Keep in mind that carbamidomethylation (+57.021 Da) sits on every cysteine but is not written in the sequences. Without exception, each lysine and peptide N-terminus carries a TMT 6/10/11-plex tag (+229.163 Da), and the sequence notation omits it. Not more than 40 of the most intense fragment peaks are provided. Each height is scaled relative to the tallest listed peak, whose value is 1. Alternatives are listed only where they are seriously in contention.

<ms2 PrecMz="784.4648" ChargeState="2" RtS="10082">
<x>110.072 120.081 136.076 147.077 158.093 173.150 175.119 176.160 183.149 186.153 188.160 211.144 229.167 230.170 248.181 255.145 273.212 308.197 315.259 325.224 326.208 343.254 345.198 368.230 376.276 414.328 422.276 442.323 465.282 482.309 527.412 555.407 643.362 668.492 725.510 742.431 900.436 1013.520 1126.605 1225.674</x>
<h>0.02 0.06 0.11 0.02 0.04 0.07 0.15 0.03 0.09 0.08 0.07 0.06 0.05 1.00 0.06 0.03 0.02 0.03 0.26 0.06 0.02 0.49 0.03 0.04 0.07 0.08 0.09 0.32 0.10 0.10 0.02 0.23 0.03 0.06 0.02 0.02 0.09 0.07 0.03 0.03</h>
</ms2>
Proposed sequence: LVLIGSNCPPLR
Confidence: high
Chemical formula: C67[13C]4H123N18[15N]O18S
Calculated monoisotopic mass: 1566.9119 Da
Mass error: +2.0 ppm
Precursor neutral mass: 1566.915 Da
Ion assignments:
- y1-NH3, 158.093
- y1, 175.119
- int. PL-CO, 183.149
- int. PL, 211.144
- cleaved tag, 230.170
- int. PPL, 308.197
- a1, 315.259
- b1, 343.254
- y3-NH3, 368.230
- a2, 414.328
- b2, 442.323
- y4-NH3, 465.282
- y4, 482.309
- a3, 527.412
- b3, 555.407
- b4, 668.492
- b5, 725.510
- y8, 900.436
- y9, 1013.520
- y10, 1126.605
- y11, 1225.674

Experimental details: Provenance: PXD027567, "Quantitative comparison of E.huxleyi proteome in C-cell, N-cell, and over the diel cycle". Sample organism: Emiliania huxleyi. Cells sonicated in SDS buffer, FASP/on-filter tryptic digest, TMT labelling, C18 desalting; nanoLC (EASY-nLC 1000, C18, 4 h gradient) on Q Exactive HF. Digestion of the proteins employed trypsin. Spectra from Q Exactive HF, fragmentation method HCD.